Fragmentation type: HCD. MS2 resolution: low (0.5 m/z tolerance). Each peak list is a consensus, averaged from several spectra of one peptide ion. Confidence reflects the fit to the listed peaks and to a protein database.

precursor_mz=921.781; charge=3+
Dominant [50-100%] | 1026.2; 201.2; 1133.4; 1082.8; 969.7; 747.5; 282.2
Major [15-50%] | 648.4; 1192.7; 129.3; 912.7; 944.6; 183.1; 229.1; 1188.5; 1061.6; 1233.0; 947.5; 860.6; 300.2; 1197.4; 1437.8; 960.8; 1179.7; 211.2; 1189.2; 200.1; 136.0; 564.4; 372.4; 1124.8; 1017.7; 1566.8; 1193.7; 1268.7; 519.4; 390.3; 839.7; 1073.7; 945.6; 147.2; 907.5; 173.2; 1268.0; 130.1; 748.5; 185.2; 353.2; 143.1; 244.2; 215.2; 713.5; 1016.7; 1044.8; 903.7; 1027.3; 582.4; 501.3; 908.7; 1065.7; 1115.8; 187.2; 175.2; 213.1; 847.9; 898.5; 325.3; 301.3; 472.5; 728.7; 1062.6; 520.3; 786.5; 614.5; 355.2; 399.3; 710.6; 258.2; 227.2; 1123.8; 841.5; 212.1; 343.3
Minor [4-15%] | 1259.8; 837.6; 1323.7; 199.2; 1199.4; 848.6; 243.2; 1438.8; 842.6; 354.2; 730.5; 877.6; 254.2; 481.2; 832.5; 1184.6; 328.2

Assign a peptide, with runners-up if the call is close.
- EVAAQTLLNEQENMMNSIVEESRK - 99%

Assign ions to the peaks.
y17²⁺	1026.2
a2	201.2
y19²⁺	1133.4
y18²⁺	1082.8
y16²⁺	969.7
y6	747.5
b3-H2O	282.2
y5	648.4
y10	1192.7
y15²⁺	912.7
b2	229.1
y9	1061.6
y21²⁺	1233.0
y8	947.5
y7	860.6
b3	300.2
y20²⁺	1197.4
y12	1437.8
b11-H2O	1179.7
b2-H2O	211.2
y3-H2O	372.4
y13	1566.8
y10 13C	1193.7
y4	519.4
y3	390.3
y1	147.2
y6 13C	748.5
b7	713.5
b6-H2O	582.4
y4-H2O	501.3
y14²⁺	847.9
y9 13C	1062.6
b14²⁺	786.5
a4	343.3
y11	1323.7
y12 13C	1438.8
y6-NH3	730.5

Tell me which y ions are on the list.
y1, y3, y4, y5, y6, y7, y8, y9, y10, y11, y12, y13, y14, y15, y16, y17, y18, y19, y20 and y21.

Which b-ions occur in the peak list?
b2, b3, b7 and b14.

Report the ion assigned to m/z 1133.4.
The peak at m/z 1133.4 is the ion y19²⁺, which here means the last 19 residues (TLLNEQENMMNSIVEESRK), charge 2+.